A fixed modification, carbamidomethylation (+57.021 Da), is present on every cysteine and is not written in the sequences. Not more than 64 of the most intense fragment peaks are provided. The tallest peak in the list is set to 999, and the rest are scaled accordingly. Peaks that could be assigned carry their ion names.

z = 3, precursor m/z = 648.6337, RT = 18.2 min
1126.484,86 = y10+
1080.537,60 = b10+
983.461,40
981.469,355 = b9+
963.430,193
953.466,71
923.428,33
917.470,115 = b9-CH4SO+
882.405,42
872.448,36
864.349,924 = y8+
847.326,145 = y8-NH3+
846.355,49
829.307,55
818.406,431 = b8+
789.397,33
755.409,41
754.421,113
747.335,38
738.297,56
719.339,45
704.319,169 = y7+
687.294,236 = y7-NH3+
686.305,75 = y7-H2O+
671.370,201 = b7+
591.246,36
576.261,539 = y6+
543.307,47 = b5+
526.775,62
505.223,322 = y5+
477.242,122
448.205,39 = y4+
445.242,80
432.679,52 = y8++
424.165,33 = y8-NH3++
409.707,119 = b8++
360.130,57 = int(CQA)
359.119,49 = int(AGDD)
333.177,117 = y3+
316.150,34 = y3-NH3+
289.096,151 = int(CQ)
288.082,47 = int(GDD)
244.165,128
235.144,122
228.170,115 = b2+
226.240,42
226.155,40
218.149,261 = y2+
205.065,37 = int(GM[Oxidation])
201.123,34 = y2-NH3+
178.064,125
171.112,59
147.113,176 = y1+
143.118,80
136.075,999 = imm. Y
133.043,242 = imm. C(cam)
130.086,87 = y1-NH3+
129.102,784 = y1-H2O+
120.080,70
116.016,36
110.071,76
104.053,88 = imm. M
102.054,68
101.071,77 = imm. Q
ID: VKLSDAGM[Oxidation]YVCQAGDDAK
Match probability: 99%
Lower-ranked matches: none in contention
PTMs: oxidation on M8
Calculated monoisotopic mass: 1942.8765 Da
Mass error: +1.4 ppm
Matched intensity: 79%
Backbone bonds with an ion: 13 of 17

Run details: Enzymatic digestion was performed using trypsin. Instrument = Orbitrap Exploris 480.